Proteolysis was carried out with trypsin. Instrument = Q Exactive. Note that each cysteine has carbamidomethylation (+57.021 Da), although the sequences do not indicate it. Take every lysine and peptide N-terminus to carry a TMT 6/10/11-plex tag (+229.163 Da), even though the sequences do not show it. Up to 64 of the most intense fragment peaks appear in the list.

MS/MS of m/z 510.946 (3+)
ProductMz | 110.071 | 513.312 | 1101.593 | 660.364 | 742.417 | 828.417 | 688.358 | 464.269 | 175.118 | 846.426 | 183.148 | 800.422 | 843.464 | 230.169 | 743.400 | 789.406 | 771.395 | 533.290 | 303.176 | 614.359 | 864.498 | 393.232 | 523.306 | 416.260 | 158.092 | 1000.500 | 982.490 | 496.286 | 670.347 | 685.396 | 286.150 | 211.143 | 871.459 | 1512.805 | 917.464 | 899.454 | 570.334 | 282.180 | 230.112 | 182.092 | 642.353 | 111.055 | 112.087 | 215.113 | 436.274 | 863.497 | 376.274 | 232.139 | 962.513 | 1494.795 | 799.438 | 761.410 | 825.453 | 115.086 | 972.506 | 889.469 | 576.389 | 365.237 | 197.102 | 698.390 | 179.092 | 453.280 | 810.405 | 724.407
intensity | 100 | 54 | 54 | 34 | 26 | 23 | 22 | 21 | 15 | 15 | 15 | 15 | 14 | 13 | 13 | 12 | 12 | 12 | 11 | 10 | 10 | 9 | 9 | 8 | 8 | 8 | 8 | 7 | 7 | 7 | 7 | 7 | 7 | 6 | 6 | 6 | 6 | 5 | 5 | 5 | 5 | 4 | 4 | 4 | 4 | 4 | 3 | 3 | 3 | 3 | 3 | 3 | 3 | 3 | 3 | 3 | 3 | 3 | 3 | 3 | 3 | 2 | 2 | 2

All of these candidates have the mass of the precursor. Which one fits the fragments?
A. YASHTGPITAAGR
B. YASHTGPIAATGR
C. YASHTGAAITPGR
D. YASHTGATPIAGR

Answer: D
Matched b and y ions stand at 11 for A, 10 for B, 13 for C and 15 for D.

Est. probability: 0.99
Peak labels:
- immonium H, 110.071
- immonium R-17, 112.087
- y(1)-17, 158.092
- y(1), 175.118
- internal-PI-28, 183.148
- internal-PI, 211.143
- y(2)-17, 215.113
- internal-TGA, 230.112
- cleaved tag, 230.169
- y(2), 232.139
- internal-PIA, 282.180
- y(3)-17, 286.150
- y(3), 303.176
- a(1), 365.237
- b(1), 393.232
- y(4), 416.260
- a(2), 436.274
- b(2), 464.269
- y(5)-17, 496.286
- y(5), 513.312
- a(3), 523.306
- b(3)-18, 533.290
- y(6), 614.359
- a(4), 660.364
- b(4)-18, 670.347
- y(7), 685.396
- b(4), 688.358
- y(8)-18, 724.407
- y(8), 742.417
- a(5), 761.410
- b(5)-18, 771.395
- b(5), 789.406
- y(9)-18, 825.453
- b(6)-18, 828.417
- y(9), 843.464
- b(6), 846.426
- a(7), 889.469
- b(7)-18, 899.454
- b(7), 917.464
- y(10)-18, 962.513
- b(8)-18, 1000.500